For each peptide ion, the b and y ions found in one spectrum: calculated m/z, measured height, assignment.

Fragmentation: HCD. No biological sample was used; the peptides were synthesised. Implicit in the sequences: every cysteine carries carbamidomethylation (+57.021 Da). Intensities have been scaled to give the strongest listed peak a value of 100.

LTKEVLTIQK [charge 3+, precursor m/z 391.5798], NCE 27
147.113	17	y(1)
194.631	4	y(3) 2+
215.139	21	b(2)
236.642	1	b(4) 2+
245.155	5	y(4) 2+
275.171	36	y(2)
286.176	2	b(5) 2+
301.697	3	y(5) 2+
342.718	2	b(6) 2+
343.234	3	b(3)
388.255	31	y(3)
472.277	22	b(4)
479.800	11	y(8) 2+
489.303	100	y(4)
530.324	20	y(9) 2+
571.345	51	b(5)
602.387	23	y(5)
684.429	8	b(6)
701.456	11	y(6)
785.477	3	b(7)
830.498	30	y(7)

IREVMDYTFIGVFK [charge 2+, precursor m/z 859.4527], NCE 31
147.113	33	y(1)
270.192	6	b(2)
294.181	100	y(2)
393.250	15	y(3)
399.235	4	b(3)
450.271	50	y(4)
504.745	9	b(8) 2+
563.355	18	y(5)
578.279	11	b(9) 2+
629.344	7	b(5)
634.821	4	b(10) 2+
663.332	14	b(11) 2+
710.424	6	y(6)
724.860	8	y(12) 2+
744.371	53	b(6)
802.911	3	y(13) 2+
811.471	3	y(7)
907.434	11	b(7)
974.535	20	y(8)
1008.482	30	b(8)
1089.562	6	y(9)
1155.550	55	b(9)
1220.602	6	y(10)
1268.634	31	b(10)
1319.670	4	y(11)
1325.656	61	b(11)
1424.724	57	b(12)
1448.713	8	y(12)
1571.793	16	b(13)

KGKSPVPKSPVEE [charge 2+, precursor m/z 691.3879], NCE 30
148.060	10	y(1)
186.124	21	b(2)
277.103	21	y(2)
314.219	54	b(3)
376.171	4	y(3)
401.251	24	b(4)
411.763	1	b(8) 2+
455.279	11	b(9) 2+
473.224	81	y(4)
498.303	3	b(5)
503.806	16	b(10) 2+
534.782	2	y(10) 2+
553.340	67	b(11) 2+
560.256	33	y(5)
597.372	97	b(6)
598.830	10	y(11) 2+
617.861	100	b(12) 2+
627.340	16	y(12) 2+
688.351	6	y(6)
694.425	7	b(7)
785.404	95	y(7)
822.520	33	b(8)
884.472	4	y(8)
909.552	34	b(9)
981.525	47	y(9)
1068.557	23	y(10)
1105.673	16	b(11)
1196.652	2	y(11)
1234.715	2	b(12)
1253.674	9	y(12)

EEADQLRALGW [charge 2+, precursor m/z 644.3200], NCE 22
205.097	30	y(1)
259.092	16	b(2)
262.119	100	y(2)
330.130	5	b(3)
375.203	10	y(3)
422.245	1	y(7) 2+
445.157	3	b(4)
446.240	7	y(4)
457.222	5	b(8) 2+
479.759	2	y(8) 2+
513.764	5	b(9) 2+
515.277	7	y(9) 2+
542.275	7	b(10) 2+
573.215	4	b(5)
579.799	2	y(10) 2+
602.341	30	y(5)
686.299	5	b(6)
715.425	20	y(6)
842.400	8	b(7)
843.484	12	y(7)
913.437	10	b(8)
958.510	16	y(8)
1026.521	49	b(9)
1029.548	27	y(9)
1083.543	17	b(10)

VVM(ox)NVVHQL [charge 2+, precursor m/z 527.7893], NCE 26
199.144	37	b(2)
260.160	7	y(2)
346.180	19	b(3)
397.219	30	y(3)
398.213	5	b(7) 2+
428.721	37	y(7) 2+
460.222	11	b(4)
462.242	8	b(8) 2+
478.255	34	y(8) 2+
496.288	38	y(4)
559.291	14	b(5)
595.356	11	y(5)
658.359	4	b(6)
709.399	41	y(6)
795.418	6	b(7)
856.435	100	y(7)
923.477	1	b(8)
955.503	9	y(8)

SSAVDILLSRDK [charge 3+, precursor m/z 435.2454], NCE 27
147.113	5	y(1)
175.071	31	b(2)
246.108	5	b(3)
262.140	3	y(2)
309.682	4	y(5) 2+
345.177	1	b(4)
366.224	8	y(6) 2+
418.241	4	y(3)
422.766	18	y(7) 2+
460.204	5	b(5)
480.280	40	y(8) 2+
505.273	34	y(4)
529.814	53	y(9) 2+
565.332	100	y(10) 2+
573.288	3	b(6)
608.848	45	y(11) 2+
618.357	61	y(5)
731.441	48	y(6)
844.525	13	y(7)
959.552	27	y(8)
1058.620	1	y(9)

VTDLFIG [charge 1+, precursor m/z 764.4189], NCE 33
189.123	5	y(2)
201.123	21	b(2)
316.150	100	b(3)
336.192	4	y(3)
429.234	40	b(4)
576.303	26	b(5)
689.387	2	b(6)

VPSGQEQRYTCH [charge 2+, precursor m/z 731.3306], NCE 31
156.077	51	y(1)
197.128	11	b(2)
284.160	4	b(3)
316.107	16	y(2)
417.155	6	y(3)
469.241	3	b(5)
580.218	4	y(4)
589.754	9	y(9) 2+
598.283	4	b(6)
633.270	17	y(10) 2+
653.796	4	b(11) 2+
681.796	100	y(11) 2+
736.320	4	y(5)
864.378	8	y(6)
882.443	3	b(8)
993.421	7	y(7)
1146.554	5	b(10)
1178.501	6	y(9)
1265.533	17	y(10)
1306.584	7	b(11)

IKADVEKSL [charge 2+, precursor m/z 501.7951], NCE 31
132.102	11	y(1)
219.134	25	y(2)
242.186	33	b(2)
313.223	12	b(3)
347.229	36	y(3)
428.250	8	b(4)
436.248	13	b(8) 2+
445.253	87	y(8) 2+
476.271	14	y(4)
527.319	5	b(5)
575.340	17	y(5)
656.361	11	b(6)
690.367	20	y(6)
761.404	100	y(7)
784.456	12	b(7)
871.488	5	b(8)
889.499	25	y(8)

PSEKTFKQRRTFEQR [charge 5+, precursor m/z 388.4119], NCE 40
175.119	76	y(1)
185.092	15	b(2)
272.142	2	b(5) 2+
303.178	100	y(2)
314.135	5	b(3)
374.204	4	y(8) 3+
416.902	19	y(9) 3+
418.722	10	y(6) 2+
420.239	2	b(10) 3+
432.220	18	y(3)
465.925	48	y(10) 3+
496.773	2	y(7) 2+
499.608	55	y(11) 3+
502.944	5	b(12) 3+
542.306	36	y(12) 3+
543.277	8	b(5)
545.958	2	b(13) 3+
579.289	21	y(4)
585.320	9	y(13) 3+
624.850	5	y(9) 2+
680.336	20	y(5)
698.384	3	y(10) 2+

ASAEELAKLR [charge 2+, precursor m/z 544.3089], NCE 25
159.076	17	b(2)
175.119	15	y(1)
230.114	6	b(3)
288.203	16	y(2)
359.156	16	b(4)
365.235	7	y(6) 2+
416.298	22	y(3)
429.756	25	y(7) 2+
465.274	100	y(8) 2+
487.335	46	y(4)
488.199	14	b(5)
508.790	76	y(9) 2+
600.419	44	y(5)
601.283	10	b(6)
672.320	8	b(7)
729.462	49	y(6)
800.415	3	b(8)
858.504	30	y(7)
913.499	8	b(9)
929.541	24	y(8)
1016.573	2	y(9)